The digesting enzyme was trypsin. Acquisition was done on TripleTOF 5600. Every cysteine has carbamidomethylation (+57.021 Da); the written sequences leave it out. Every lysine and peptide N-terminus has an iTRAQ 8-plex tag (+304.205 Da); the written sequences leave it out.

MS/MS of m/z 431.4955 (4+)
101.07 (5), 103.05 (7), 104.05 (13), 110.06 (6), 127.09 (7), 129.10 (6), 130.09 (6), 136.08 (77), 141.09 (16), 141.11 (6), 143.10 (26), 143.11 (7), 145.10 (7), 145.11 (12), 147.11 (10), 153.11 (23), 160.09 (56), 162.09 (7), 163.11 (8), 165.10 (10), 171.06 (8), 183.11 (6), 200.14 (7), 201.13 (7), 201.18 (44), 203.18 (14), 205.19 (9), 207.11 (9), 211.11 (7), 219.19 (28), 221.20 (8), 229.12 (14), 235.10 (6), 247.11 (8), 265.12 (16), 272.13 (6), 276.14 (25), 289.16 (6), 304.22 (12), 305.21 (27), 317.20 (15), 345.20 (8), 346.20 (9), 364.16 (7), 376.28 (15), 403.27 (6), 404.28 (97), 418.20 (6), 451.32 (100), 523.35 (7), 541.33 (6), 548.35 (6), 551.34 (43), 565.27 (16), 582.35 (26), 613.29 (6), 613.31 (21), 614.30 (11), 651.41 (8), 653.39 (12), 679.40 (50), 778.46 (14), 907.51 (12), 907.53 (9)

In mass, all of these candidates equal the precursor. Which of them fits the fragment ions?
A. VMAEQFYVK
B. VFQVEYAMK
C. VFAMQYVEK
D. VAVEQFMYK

Answer: B, VFQVEYAMK.

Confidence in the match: 99%
Peak identities: y1 = 451.32, y2 = 582.35, y3 = 653.39, b1 = 404.28, b2 = 551.34, b3 = 679.40, b4 = 778.46, b5 = 907.51, a1 = 376.28, a2 = 523.35, a3 = 651.41, internal-VE = 229.12, internal-YA = 235.10, immonium Q = 101.07, immonium M = 104.05, immonium Y = 136.08, whole tag = 305.21